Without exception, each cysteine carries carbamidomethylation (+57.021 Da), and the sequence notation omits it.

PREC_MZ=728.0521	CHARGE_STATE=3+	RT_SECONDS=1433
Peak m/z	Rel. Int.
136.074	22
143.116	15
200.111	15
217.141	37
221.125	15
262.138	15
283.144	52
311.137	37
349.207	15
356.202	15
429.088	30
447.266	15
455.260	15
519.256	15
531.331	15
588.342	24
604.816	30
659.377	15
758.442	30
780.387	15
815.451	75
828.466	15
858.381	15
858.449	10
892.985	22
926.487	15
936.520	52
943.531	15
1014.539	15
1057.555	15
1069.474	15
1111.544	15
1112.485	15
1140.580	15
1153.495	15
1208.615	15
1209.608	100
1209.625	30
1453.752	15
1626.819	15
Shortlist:
  YFSESDKVLVAQGVAGAVVDK (0.99)
Precursor mass error: +1.2 ppm; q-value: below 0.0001; Measured neutral mass: 2181.134 Da; Order not shown by the fragments: Y1-F2, S5-V10, G16-V19, D20-K21
Peak labels: 815.45 y9+, 283.14 a2+, 936.52 y19++, 311.14 b2+, 758.44 y8+, 588.34 y6+, 136.07 immonium Y, 892.99 y18++, 262.14 y2+, 659.38 y7+, 828.47 y17++, 926.49 y10-NH3+, 943.53 y10+, 1014.54 y11+

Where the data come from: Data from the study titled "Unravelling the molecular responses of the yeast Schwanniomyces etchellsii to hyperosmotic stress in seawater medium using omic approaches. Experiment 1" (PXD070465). Conditions of this sample: organism: Schwanniomyces etchellsii; strain: CECT 11406; material: yeast cells. Cleaved with trypsin. Spectrometer: TripleTOF 6600+.